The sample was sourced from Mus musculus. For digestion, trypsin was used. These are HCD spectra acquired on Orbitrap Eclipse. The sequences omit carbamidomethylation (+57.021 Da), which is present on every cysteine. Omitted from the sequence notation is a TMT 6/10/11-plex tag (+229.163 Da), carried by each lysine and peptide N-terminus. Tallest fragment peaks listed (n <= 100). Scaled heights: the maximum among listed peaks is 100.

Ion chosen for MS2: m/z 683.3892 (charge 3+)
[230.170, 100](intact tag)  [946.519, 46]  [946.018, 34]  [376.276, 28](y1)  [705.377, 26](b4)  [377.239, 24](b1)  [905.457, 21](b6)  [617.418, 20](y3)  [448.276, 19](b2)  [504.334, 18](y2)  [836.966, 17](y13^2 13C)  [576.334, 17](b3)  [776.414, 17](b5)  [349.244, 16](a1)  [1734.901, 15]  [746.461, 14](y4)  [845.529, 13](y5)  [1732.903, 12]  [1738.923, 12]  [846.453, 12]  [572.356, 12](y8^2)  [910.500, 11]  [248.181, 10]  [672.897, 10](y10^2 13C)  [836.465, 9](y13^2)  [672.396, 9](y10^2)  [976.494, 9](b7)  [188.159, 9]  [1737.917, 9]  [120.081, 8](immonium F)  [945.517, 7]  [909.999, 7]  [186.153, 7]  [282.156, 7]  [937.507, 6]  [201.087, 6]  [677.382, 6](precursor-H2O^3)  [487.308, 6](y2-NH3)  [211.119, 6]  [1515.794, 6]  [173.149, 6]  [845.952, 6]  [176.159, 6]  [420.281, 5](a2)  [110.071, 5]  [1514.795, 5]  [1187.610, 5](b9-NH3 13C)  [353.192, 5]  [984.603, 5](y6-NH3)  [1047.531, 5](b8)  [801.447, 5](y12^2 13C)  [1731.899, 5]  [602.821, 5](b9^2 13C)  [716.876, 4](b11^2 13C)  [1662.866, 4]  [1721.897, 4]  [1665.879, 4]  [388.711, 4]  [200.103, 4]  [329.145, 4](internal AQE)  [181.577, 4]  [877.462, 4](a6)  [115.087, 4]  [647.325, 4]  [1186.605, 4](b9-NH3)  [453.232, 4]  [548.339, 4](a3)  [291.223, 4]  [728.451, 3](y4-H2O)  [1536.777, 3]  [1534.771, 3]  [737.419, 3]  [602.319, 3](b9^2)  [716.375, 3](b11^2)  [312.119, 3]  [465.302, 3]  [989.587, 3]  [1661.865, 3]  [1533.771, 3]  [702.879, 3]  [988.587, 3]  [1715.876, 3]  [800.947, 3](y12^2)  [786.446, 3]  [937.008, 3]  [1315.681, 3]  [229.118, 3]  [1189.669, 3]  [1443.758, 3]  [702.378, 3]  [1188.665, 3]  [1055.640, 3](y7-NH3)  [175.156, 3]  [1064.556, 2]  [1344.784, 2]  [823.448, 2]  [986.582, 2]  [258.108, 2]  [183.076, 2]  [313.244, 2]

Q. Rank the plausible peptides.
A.
  FAQEAEAARVELQK	firm